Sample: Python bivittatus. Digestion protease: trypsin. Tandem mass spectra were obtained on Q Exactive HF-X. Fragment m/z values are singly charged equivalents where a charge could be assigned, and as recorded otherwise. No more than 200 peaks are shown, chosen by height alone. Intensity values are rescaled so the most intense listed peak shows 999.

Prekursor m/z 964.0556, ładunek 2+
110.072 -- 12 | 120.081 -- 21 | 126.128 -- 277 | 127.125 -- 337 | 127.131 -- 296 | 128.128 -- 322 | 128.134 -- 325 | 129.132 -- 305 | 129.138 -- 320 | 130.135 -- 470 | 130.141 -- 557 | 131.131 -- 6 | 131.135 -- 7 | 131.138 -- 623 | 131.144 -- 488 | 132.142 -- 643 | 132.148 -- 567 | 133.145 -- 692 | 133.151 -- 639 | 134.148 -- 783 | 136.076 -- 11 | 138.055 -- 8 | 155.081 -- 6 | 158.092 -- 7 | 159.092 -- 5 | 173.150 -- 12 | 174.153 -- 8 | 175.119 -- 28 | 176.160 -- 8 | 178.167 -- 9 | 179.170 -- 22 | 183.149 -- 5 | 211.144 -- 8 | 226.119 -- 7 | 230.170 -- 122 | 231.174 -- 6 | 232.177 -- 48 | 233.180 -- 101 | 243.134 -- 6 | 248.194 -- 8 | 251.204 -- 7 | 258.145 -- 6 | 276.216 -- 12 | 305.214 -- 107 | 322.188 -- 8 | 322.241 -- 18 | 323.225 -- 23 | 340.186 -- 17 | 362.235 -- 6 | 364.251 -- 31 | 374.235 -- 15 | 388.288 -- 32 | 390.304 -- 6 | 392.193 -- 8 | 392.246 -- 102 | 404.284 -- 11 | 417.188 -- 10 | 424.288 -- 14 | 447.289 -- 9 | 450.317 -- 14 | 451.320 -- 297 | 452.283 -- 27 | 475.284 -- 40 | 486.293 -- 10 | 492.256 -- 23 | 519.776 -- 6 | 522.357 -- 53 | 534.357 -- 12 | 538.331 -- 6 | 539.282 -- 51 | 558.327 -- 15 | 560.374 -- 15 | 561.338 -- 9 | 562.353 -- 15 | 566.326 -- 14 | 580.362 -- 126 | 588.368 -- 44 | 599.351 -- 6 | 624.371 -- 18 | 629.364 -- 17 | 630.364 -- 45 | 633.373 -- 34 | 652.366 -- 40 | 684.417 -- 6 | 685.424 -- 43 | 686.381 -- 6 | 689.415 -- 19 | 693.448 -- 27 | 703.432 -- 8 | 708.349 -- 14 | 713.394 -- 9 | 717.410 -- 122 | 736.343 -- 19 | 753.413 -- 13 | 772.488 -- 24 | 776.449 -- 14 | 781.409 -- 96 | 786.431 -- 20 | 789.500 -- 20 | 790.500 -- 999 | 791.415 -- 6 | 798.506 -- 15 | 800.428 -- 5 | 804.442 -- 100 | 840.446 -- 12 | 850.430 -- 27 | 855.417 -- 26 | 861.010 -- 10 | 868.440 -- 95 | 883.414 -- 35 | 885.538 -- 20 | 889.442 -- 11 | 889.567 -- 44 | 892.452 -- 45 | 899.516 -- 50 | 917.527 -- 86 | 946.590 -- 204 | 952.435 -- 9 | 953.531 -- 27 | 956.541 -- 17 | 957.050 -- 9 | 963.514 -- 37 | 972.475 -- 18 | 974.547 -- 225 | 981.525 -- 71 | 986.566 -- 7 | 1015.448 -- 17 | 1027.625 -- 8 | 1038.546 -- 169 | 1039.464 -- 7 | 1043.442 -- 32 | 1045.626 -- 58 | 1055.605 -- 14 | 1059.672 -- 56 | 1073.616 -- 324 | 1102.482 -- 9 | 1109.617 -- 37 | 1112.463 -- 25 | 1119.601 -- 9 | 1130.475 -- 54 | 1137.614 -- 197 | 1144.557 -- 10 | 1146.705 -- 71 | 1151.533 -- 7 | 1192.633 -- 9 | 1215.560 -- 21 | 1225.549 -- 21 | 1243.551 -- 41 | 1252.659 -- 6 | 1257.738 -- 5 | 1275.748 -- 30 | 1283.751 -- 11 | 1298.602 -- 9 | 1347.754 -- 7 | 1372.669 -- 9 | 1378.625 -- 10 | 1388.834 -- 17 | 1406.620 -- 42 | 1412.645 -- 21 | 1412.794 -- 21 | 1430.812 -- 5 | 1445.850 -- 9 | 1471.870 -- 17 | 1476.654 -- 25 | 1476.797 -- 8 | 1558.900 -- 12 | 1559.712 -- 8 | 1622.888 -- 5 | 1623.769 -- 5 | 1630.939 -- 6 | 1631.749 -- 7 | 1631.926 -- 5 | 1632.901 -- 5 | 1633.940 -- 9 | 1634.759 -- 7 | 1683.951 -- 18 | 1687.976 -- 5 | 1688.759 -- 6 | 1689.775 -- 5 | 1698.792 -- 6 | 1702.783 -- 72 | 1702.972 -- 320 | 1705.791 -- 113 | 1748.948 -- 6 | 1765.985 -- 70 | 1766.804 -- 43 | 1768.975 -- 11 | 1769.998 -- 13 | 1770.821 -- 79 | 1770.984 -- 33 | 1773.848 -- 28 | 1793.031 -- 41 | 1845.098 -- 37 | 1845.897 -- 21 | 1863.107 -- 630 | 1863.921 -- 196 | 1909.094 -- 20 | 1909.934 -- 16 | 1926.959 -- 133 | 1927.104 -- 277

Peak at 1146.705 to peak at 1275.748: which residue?
Between the peaks lies a gap of 129.043, matching glutamate (E), for which the residue mass is 129.043.

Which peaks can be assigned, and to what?
* 126.128 = reporter
* 127.125 = reporter
* 127.131 = reporter
* 128.128 = reporter
* 128.134 = reporter
* 129.132 = reporter
* 129.138 = reporter
* 130.135 = reporter
* 130.141 = reporter
* 131.131 = reporter
* 131.135 = reporter
* 131.138 = reporter
* 131.144 = reporter
* 132.142 = reporter
* 132.148 = reporter
* 133.145 = reporter
* 133.151 = reporter
* 134.148 = reporter
* 258.145 = internal SIG
* 305.214 = cleaved tag
* 340.186 = internal PLE
* 364.251 = a1
* 392.246 = b1
* 451.320 = y1
* 475.284 = b2-CH4SO
* 539.282 = b2
* 562.353 = y2-H2O
* 580.362 = y2
* 588.368 = b3-CH4SO
* 624.371 = a3
* 652.366 = b3
* 693.448 = y3
* 717.410 = b4-CH4SO
* 753.413 = a4
* 772.488 = y4-H2O
* 781.409 = b4
* 790.500 = y4
* 804.442 = b5-CH4SO
* 840.446 = a5
* 850.430 = b5-H2O
* 868.440 = b5
* 889.567 = y5
* 917.527 = b6-CH4SO
* 946.590 = y6
* 953.531 = a6
* 974.547 = b7-CH4SO
* 981.525 = b6
* 1038.546 = b7
* 1059.672 = y7
* 1073.616 = b8-CH4SO
* 1109.617 = a8
* 1119.601 = b8-H2O
* 1137.614 = b8
* 1146.705 = y8
* 1257.738 = y9-H2O
* 1275.748 = y9
* 1283.751 = b10-CH4SO
* 1347.754 = b10
* 1388.834 = y10
* 1412.794 = b11-CH4SO
* 1471.870 = y11-CH4SO
* 1476.797 = b11
* 1927.104 = precursor

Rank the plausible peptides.
(+304.21)-SM(+15.99)LESIGVPLEK(+304.21) 0.99

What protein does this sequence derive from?
Tyrosine--tRNA ligase (YARS, A0A9F2WKI5), residues 103 to 114.